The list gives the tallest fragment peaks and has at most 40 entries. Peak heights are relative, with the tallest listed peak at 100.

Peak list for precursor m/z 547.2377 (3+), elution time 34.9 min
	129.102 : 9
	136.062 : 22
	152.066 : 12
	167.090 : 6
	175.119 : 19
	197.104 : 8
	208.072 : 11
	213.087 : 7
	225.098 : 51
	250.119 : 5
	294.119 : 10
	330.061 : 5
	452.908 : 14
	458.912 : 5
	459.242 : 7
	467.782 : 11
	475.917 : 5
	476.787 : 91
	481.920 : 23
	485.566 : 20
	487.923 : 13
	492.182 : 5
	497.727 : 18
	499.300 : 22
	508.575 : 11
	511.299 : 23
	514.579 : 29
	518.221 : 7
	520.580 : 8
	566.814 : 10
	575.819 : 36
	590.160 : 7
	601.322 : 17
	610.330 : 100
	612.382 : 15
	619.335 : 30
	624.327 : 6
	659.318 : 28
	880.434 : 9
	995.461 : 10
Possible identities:
- SHS(+79.97)ES(+79.97)PSRLPINR (very strong, 98%)
Modified residues: phosphorylation on S3 and phosphorylation on S5
Elemental formula: C61H104N22O27P2
Matched intensity: 47%
Bonds covered: 5 of 12
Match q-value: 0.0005
From protein: Adenomatous polyposis coli protein (APC, P25054)
Taxon: Homo sapiens
Fragment ions: 175.12 is y1, 197.10 is a2, 225.10 is b2, 294.12 is b3-H3PO4, 467.78 is y8-H2O++, 476.79 is y8++, 499.30 is y4, 511.30 is y9-H3PO4++, 514.58 is p-H3PO4+++, 575.82 is y10-H3PO4++, 590.16 is b5-H3PO4, 612.38 is y5, 659.32 is y11-H3PO4++

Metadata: The analysed material came from Homo sapiens. Sample details: material: cancer cell line. Proteolytic enzyme: trypsin. Spectra from Q Exactive Plus.